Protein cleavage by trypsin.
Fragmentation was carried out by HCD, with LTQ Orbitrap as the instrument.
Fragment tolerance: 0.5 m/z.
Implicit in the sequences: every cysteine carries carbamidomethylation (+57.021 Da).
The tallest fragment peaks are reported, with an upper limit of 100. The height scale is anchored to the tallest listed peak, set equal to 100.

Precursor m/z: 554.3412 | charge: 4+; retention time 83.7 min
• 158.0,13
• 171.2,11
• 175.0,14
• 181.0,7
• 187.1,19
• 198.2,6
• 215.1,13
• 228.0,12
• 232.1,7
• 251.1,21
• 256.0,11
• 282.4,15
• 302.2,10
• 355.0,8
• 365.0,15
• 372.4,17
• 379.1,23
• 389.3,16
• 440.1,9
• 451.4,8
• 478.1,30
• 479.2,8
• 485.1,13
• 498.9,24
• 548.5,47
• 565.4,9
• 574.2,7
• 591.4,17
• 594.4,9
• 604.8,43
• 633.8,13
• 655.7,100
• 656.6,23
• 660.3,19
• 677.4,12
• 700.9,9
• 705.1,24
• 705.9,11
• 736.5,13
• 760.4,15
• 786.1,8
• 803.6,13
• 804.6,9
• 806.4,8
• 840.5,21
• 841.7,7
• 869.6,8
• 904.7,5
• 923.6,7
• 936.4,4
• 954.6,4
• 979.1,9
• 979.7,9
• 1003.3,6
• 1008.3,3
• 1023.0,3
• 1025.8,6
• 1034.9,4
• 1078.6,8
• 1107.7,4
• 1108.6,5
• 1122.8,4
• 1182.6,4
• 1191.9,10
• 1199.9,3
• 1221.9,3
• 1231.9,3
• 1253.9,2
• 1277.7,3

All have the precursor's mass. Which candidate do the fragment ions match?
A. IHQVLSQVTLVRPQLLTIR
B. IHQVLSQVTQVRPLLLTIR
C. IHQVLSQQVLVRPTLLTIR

A

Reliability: firm, 99%
Peaks accounted for:
158.0 y1-NH3
175.0 y1
251.1 b2
372.4 y6²⁺
379.1 b3
389.3 y3
478.1 b4
479.2 b4 M+1
498.9 y8²⁺
548.5 y9²⁺
591.4 b5
604.8 y10²⁺
655.7 y11²⁺ or y17³⁺
660.3 b6-H2O
705.1 y12²⁺
736.5 b13²⁺
803.6 y14-H2O²⁺
806.4 b7
840.5 y7
841.7 y7 M+1
904.7 b16-H2O²⁺
1078.6 y9-NH3